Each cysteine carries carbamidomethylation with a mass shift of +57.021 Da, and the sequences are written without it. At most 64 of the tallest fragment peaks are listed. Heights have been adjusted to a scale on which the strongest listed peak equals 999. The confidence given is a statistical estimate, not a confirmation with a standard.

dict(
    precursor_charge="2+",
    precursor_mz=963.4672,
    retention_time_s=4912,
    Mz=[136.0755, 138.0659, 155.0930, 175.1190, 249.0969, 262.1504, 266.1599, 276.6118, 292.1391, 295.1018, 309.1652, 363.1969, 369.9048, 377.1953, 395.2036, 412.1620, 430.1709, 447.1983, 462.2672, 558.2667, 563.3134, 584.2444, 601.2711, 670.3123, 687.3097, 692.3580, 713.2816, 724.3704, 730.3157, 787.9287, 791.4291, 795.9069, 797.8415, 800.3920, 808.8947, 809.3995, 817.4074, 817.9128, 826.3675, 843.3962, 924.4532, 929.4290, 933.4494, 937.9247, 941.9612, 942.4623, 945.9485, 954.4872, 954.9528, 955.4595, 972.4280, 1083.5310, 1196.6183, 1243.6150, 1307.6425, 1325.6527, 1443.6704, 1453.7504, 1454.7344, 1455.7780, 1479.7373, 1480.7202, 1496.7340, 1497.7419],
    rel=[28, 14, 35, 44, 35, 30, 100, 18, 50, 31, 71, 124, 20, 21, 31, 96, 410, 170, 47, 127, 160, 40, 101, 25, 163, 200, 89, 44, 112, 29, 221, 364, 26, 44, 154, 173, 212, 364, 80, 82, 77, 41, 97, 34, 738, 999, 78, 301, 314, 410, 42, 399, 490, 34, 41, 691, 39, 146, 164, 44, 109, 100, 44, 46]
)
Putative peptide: [Carbamyl]-YEHKEIEYVETVTSR
Assignment confidence: 75%
Competing matches: YEHK[Carbamyl]EIEYVETVTSR, probability 20%
The fragments leave the site open.
Organism: Homo sapiens | Observed mass: 1924.920 Da
Marked peaks for the leading candidate: {"136.0755": "Y immonium", "175.1190": "y1", "262.1504": "y2", "266.1599": "int HK", "363.1969": "y3", "377.1953": "int EHK-H2O", "395.2036": "int EHK", "462.2672": "y4", "563.3134": "y5", "584.2444": "b4-NH3", "601.2711": "b4", "692.3580": "y6", "713.2816": "b5-NH3", "730.3157": "b5", "791.4291": "y7", "795.9069": "y13++", "826.3675": "b6-NH3", "843.3962": "b6", "954.4872": "y8", "954.9528": "precursor-NH3++", "955.4595": "precursor-NH3++ iso1", "972.4280": "b7", "1083.5310": "y9", "1196.6183": "y10", "1307.6425": "y11-H2O", "1325.6527": "y11", "1453.7504": "y12"}

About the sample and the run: The analysed material came from Homo sapiens. Experimental condition: strain: LoVo. Digest: trypsin. Fragmentation = HCD.